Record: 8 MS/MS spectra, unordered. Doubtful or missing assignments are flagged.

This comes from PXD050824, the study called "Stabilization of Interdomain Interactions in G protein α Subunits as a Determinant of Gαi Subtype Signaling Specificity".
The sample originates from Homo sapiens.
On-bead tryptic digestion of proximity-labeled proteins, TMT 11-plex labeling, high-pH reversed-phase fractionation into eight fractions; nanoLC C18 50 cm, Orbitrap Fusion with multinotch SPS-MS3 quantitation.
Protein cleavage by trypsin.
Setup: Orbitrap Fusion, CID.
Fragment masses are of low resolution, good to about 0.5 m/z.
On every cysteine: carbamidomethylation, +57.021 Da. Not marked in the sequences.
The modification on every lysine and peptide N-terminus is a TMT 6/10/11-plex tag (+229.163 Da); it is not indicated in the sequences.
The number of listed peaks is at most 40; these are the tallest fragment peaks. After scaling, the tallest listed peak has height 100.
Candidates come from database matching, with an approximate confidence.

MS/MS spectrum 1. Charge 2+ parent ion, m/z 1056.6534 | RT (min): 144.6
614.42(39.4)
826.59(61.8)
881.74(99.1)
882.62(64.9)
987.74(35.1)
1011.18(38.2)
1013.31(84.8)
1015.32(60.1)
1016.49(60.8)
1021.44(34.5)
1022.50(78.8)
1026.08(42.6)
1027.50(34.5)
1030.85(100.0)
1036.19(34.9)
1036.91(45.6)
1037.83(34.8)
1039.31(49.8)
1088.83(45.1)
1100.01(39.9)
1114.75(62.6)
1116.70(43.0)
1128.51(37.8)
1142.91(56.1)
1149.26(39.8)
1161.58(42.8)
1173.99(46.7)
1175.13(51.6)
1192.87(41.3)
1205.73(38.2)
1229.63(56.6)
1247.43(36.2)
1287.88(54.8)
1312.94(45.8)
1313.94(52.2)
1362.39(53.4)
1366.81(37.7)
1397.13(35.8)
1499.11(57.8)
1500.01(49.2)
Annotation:
614.42  b4
826.59  b6
1116.70  y8
1173.99  y9
1499.11  y12
1500.01  y12 iso1
Peptide: LLGTPDIGSISNLLIK
Certainty: 90%
Formula: C91[13C]8H172N20[15N]2O27
Bond coverage: 4 of 15

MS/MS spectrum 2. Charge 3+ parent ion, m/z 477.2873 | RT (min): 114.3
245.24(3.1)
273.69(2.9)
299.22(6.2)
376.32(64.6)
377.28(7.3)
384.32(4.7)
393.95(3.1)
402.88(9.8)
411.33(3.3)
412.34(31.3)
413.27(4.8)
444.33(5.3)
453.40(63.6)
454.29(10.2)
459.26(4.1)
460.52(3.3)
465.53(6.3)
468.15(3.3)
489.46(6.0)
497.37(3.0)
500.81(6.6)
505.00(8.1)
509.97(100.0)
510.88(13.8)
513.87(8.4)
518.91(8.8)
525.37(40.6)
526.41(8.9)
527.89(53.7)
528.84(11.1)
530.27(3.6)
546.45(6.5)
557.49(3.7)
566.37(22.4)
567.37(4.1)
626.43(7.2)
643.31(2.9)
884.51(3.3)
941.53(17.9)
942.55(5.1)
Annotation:
245.24  y2^2
376.32  y1
377.28  y1 iso1
402.88  y4^2
489.46  y2
497.37  b3
518.91  b7-H2O^2
527.89  b7^2
626.43  b4
941.53  b6
942.55  b6 iso1
Peptide: GLPEEWLK
Certainty: 90%
Formula: C62[13C]8H110N12[15N]2O17
Bond coverage: 4 of 7

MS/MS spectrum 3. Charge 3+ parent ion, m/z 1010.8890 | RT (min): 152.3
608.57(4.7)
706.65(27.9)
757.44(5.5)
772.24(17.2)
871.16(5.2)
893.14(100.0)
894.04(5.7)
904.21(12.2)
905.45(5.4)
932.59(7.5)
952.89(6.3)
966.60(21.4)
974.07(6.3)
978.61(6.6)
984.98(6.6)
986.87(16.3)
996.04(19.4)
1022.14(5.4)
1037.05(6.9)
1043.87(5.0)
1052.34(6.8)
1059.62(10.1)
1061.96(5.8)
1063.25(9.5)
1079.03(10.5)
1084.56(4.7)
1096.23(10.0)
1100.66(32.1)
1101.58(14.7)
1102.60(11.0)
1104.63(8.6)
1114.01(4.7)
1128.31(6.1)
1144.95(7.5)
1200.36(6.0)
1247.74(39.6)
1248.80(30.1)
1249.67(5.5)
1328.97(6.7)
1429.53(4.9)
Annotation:
706.65  b11-H2O^2
772.24  b12^2
1079.03  b17-H2O^2
1100.66  y7
1101.58  y7 iso1
1247.74  y8
1248.80  y8 iso1
Peptide: TPGDQILNFTILQIFPFTYESK
Certainty: 60%

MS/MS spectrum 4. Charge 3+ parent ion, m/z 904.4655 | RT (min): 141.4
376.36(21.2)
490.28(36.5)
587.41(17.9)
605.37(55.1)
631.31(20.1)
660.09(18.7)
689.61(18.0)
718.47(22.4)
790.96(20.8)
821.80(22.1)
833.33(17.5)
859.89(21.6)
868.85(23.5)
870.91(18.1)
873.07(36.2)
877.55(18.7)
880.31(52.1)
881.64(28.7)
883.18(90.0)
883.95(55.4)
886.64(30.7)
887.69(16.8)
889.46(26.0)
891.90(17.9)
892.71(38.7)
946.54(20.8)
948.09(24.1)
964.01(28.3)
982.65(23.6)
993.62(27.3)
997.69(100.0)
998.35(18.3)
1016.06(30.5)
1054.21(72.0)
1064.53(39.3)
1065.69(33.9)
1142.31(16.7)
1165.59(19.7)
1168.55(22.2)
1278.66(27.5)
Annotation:
376.36  y1
490.28  y3
605.37  y4
660.09  y10^2
718.47  y5
859.89  y14^2
880.31  b5
883.18  b13^2
946.54  y7
948.09  b14^2
993.62  b6
997.69  b15^2
1054.21  b16^2
1064.53  b7
1165.59  b8
1168.55  b19^2 or y19-H2O^2
1278.66  b9
Peptide: QDYLMLATLDENEEVIDGGK
Certainty: 99%
Formula: C112[13C]8H193N25[15N]2O41S
Bond coverage: 12 of 19

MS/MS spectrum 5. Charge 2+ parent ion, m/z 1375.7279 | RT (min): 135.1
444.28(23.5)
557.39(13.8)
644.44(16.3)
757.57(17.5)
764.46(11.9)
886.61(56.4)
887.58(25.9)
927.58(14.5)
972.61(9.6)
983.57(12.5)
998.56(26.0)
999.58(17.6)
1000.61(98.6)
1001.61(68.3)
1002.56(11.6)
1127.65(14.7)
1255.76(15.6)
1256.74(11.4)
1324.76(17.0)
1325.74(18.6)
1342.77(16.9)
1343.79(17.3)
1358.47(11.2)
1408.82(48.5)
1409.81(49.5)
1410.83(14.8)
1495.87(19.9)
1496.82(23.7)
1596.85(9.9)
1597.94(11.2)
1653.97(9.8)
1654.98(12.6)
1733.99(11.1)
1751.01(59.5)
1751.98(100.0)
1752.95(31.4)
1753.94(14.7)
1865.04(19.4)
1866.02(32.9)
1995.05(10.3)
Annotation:
444.28  b2
557.39  b3
644.44  b4
757.57  b5
764.46  y5
886.61  b6
887.58  b6 iso1
927.58  y6
972.61  a7
983.57  b7-NH3
998.56  y7
999.58  y7 iso1
1000.61  b7
1001.61  b7 iso1
1127.65  y8
1255.76  b10
1256.74  b10 iso1
1324.76  b11-H2O
1325.74  b11-NH3
1342.77  b11
1343.79  b11 iso1
1408.82  y11
1409.81  y11 iso1
1495.87  y12
1596.85  y13
1597.94  y13 iso1
1653.97  y14
1733.99  y15-NH3
1751.01  y15
1865.04  y16
Peptide: VDISLENPGTSPALEAYSETAK
Certainty: 99%
Formula: C115[13C]8H198N26[15N]2O42
Bond coverage: 14 of 21

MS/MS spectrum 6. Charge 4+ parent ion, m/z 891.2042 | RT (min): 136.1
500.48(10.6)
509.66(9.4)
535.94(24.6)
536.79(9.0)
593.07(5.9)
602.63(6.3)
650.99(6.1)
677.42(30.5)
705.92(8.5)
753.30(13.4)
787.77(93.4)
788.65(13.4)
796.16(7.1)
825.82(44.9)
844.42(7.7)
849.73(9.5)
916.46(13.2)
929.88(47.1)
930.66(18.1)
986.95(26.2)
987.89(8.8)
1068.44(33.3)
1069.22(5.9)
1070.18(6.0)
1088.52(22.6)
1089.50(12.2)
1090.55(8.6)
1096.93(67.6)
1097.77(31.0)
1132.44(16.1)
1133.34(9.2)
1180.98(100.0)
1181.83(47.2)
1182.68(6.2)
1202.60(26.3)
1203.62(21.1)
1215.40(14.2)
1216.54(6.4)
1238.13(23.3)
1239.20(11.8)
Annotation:
753.30  b4
787.77  y20^3
796.16  b12^2
825.82  y21^3
844.42  y5-NH3
916.46  b5
929.88  y15^2
986.95  y16^2
1068.44  y17^2
1088.52  b7
1089.50  b7 iso1
1096.93  y18^2
1132.44  y19^2
1180.98  y20^2
1202.60  b8
1203.62  b8 iso1
1238.13  y21^2
Peptide: SCFEYTANPAGYNPSISIVGTLEAEKER
Certainty: 90%
Formula: C151[13C]8H247N37[15N]2O51S
Bond coverage: 9 of 27

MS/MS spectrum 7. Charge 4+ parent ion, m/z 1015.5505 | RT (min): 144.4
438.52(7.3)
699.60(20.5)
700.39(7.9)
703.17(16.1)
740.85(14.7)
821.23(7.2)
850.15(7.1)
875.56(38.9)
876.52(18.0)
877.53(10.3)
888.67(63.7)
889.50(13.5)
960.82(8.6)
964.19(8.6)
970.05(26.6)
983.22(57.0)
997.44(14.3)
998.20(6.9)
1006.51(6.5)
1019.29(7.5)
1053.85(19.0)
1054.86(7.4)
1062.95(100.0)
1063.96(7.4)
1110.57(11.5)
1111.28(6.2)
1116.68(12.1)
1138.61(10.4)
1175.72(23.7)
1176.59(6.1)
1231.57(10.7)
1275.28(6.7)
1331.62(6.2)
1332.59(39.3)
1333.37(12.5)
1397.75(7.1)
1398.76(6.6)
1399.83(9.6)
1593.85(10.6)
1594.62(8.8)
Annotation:
438.52  y5^2
699.60  y9^2
703.17  b15^3
740.85  b16^3
875.56  y5
876.52  y5 iso1
983.22  y21-H2O^3
997.44  b14^2
1006.51  y6
1053.85  b15^2
1175.72  y18^2
1231.57  y19-H2O^2 or y19-NH3^2
1331.62  b20^2
1397.75  y9
1398.76  y9 iso1
Peptide: NHELSGLNKEELAVLLLQSDPFFMPEICK
Certainty: 90%
Formula: C175[13C]12H299N40[15N]3O52S2
Bond coverage: 7 of 28

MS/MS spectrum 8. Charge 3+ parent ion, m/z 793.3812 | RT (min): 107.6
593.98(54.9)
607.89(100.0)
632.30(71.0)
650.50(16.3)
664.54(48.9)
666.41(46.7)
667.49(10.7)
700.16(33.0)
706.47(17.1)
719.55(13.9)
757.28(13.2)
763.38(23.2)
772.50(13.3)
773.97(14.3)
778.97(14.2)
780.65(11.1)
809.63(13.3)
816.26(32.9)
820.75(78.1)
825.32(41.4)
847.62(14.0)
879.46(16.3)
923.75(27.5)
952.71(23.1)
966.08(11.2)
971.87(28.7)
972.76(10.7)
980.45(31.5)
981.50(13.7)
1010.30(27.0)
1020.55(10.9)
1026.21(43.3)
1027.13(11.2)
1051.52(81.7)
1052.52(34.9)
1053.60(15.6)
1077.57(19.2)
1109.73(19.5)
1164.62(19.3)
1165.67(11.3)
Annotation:
607.89  b9^2
632.30  y5
664.54  b10^2
700.16  b11^2
706.47  b4
763.38  b5
879.46  y7
980.45  y8
981.50  y8 iso1
1020.55  b7
1051.52  y9
1052.52  y9 iso1
1077.57  b8
1164.62  y10
1165.67  y10 iso1
Peptide: DTLFGPCGHIATCSLCSPR
Certainty: 99%
Formula: C97[13C]4H161N28[15N]O31S3
Bond coverage: 9 of 18